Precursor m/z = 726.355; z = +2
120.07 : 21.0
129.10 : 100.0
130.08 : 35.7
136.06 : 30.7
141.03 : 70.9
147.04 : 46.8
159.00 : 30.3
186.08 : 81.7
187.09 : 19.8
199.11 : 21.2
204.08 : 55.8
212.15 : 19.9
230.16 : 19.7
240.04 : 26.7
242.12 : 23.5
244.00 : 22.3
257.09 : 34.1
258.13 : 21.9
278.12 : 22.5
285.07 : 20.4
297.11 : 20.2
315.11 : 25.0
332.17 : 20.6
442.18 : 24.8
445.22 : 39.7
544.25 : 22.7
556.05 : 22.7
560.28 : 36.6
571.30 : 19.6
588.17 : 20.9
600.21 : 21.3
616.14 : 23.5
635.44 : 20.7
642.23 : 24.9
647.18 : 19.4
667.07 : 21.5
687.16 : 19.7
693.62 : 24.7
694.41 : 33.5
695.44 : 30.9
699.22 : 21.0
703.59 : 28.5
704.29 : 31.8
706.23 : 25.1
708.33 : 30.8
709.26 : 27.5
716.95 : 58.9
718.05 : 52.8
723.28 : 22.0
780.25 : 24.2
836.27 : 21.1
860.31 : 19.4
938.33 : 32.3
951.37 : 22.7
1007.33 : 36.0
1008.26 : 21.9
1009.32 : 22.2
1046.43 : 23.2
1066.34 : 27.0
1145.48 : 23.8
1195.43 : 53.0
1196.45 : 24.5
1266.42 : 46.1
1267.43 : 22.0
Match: [Carbamidomethyl]-KAEDDLYDLQGK 0.80; K[Carbamidomethyl]AEDDLYDLQGK 0.05; something else 0.15
Protein match: Uncharacterized protein (A0A913WWE5)
Residues: 935-946
Observed mass: 1450.695 Da
Peak labels for the first candidate:
mz,ion
129.10,y1-H2O
136.06,imm. Y
147.04,y1
186.08,b1
204.08,y2
240.04,b2-NH3
257.09,b2
315.11,y3-NH3
332.17,y3
445.22,y4
560.28,y5
588.17,a5
616.14,b5
706.23,y6-NH3
716.95,parent-H2O++
723.28,y6
836.27,y7
951.37,y8
1007.33,b8
1008.26,b8 13C
1066.34,y9
1195.43,y10
1196.45,y10 13C
1266.42,y11
1267.43,y11 13C

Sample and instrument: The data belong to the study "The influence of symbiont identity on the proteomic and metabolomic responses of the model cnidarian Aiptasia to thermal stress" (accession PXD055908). Taxonomy: Exaiptasia diaphana. Sample details: material: host tissue fraction (symbionts removed). The protease here was trypsin. Acquisition: HCD on Orbitrap Fusion Lumos. Fragments were measured at unit resolution, so match them within 0.5 m/z.